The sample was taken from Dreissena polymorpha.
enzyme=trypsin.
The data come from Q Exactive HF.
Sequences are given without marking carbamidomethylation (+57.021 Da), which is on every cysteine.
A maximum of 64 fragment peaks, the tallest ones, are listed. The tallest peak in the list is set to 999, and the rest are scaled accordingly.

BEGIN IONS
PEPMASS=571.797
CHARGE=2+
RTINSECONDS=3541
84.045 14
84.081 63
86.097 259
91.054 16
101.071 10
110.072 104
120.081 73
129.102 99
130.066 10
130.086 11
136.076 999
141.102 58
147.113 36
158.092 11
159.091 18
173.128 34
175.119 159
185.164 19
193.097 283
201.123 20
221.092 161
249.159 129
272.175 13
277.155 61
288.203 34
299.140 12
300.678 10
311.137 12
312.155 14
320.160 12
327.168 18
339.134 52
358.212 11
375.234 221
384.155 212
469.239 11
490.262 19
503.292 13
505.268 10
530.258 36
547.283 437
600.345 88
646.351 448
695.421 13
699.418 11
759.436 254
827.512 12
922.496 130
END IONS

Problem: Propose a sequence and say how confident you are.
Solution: GYYLVGDSIR (99%)

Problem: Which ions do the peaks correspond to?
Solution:
- imm(Y), 136.076
- y6, 646.351
- y5, 547.283
- a2, 193.097
- imm(L/I), 86.097
- y7, 759.436
- y3, 375.234
- b3, 384.155
- b2, 221.092
- y1, 175.119
- y8, 922.496
- int YL-CO, 249.159
- int YL, 277.155
- y5-NH3, 530.258
- int SI-CO, 173.128
- y2, 288.203
- int SI, 201.123
- y4, 490.262
- y1-NH3, 158.092
- y3-NH3, 358.212

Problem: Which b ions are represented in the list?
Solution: b2 and b3.

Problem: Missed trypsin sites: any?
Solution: It has none.

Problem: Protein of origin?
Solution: Sushi, von Willebrand factor type A, EGF and pentraxin domain-containing protein 1 (DPMN_082738, A0A9D3Y9T2), residues 2293 to 2302; the same sequence is also encoded elsewhere (other genes: 1).